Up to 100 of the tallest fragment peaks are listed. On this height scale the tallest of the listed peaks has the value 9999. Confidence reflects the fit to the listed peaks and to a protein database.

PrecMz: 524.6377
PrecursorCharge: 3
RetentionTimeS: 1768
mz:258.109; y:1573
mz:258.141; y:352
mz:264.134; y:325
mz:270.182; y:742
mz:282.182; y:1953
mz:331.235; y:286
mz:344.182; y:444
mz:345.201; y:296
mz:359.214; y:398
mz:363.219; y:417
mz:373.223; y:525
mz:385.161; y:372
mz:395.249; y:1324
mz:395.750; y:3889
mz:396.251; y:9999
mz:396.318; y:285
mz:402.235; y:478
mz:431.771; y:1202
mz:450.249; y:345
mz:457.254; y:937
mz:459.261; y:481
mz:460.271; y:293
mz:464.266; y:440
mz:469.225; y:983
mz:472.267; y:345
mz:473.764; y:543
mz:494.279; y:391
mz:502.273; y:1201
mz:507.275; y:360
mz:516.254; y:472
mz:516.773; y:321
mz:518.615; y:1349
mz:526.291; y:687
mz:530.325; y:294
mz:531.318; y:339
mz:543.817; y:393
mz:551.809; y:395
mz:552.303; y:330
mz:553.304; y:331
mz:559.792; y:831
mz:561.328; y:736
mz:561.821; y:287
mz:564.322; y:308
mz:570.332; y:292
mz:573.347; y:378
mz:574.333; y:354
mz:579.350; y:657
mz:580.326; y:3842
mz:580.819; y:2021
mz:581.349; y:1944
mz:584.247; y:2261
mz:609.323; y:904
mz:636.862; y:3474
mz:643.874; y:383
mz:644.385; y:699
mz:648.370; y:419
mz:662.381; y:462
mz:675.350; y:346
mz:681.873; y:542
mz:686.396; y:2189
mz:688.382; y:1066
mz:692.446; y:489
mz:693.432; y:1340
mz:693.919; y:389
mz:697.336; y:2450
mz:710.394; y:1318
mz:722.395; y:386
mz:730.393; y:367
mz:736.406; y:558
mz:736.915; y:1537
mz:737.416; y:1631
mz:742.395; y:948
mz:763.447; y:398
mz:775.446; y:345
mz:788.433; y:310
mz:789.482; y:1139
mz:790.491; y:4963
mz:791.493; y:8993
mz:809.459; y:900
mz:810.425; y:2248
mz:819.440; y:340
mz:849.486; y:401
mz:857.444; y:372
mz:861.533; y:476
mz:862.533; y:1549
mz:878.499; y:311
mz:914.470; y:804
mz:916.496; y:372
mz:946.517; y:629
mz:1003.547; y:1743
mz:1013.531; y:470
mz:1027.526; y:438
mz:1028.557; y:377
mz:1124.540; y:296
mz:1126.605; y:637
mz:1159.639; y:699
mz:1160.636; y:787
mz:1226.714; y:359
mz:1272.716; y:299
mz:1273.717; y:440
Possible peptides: {"VTVLGVGHVGMYLVK": "99%"}
Mods: none
Elemental formula: C73H122N18O18S
Theoretical neutral mass: 1570.8905 Da
Error: +0.5 ppm
Explained intensity: 25%
Cleavages seen: 10 of 14
From protein: Glu/Leu/Phe/Val dehydrogenase family protein (MXAN_1074, Q1DDD9)
Residues: 174-188
Stretches of unproven order: M11-K15
Identified fragments: 270.182 [internal-VLG], 282.182 [b3-H2O], 373.223 [b8-H2O^2+], 460.271 [b10^2+], 473.764 [y8^2+], 502.273 [y9^2+], 551.809 [y10^2+], 580.326 [y11^2+], 636.862 [y12^2+], 686.396 [y13^2+], 710.394 [y6], 736.915 [y14^2+], 737.416 [y14^2+ M+1], 763.447 [b8], 809.459 [y7], 946.517 [y8], 1003.547 [y9], 1159.639 [y11], 1160.636 [y11 M+1], 1272.716 [y12], 1273.717 [y12 M+1]

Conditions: This sample is of Myxococcus xanthus DK 1622 origin. Sample conditions: strain: DK1622 background; material: cells. Protease used: trypsin. Run on Orbitrap Exploris 480, fragmented with HCD.